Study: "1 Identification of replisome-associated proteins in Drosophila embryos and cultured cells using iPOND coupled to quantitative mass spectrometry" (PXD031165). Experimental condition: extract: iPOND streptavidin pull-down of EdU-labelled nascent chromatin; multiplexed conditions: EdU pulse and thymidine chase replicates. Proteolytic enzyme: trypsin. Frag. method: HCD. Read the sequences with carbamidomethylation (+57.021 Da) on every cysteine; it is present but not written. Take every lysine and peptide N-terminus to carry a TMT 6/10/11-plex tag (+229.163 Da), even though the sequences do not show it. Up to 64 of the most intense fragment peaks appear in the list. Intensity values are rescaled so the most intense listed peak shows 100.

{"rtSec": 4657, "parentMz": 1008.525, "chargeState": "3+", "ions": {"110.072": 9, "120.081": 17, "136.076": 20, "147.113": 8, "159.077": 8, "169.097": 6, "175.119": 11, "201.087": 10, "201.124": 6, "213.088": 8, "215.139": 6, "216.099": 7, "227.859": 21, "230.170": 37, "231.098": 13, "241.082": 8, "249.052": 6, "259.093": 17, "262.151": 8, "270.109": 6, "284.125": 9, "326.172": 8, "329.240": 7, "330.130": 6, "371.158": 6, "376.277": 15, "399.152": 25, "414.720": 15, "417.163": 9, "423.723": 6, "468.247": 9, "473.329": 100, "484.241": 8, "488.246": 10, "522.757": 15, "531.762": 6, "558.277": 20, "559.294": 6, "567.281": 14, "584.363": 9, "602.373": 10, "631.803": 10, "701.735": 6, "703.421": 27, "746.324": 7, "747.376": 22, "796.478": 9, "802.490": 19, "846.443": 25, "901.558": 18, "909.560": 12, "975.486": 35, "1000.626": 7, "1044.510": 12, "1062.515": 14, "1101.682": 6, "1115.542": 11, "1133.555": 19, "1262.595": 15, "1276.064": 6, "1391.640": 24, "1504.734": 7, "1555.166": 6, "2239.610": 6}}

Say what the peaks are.
y1+ +K = 376.277; y2+ +P = 473.329; y3+ +E = 602.373; y4+ +T = 703.421; y5+ +V = 802.490; y6+ +V = 901.558; y7+ +V = 1000.626; y8+ +T = 1101.682; b3+ +EAE = 559.294; b5+ +ST = 747.376; b6+ +V = 846.443; b7+ +E = 975.486; b8+ +S = 1062.515; b9+ +A = 1133.555; b10+ +E = 1262.595; b11+ +E = 1391.640; b12+ +L = 1504.734; y3-H2O+ = 584.363; b8-H2O+ = 1044.510; b9-H2O+ = 1115.542; SA internal = 159.077; AE internal = 201.087; TV internal = 201.124; TE-H2O internal = 213.088; LT internal = 215.139; TE internal = 231.098; EE-H2O internal = 241.082; EE internal = 259.093; AEE internal = 330.130; ESAE internal = 417.163; cleaved tag = 230.170

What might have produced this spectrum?
EAESTVESAEELTETSTVVVTEPK, confident

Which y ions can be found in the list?
y1, y2, y3, y4, y5, y6, y7 and y8.

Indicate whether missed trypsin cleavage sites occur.
None present.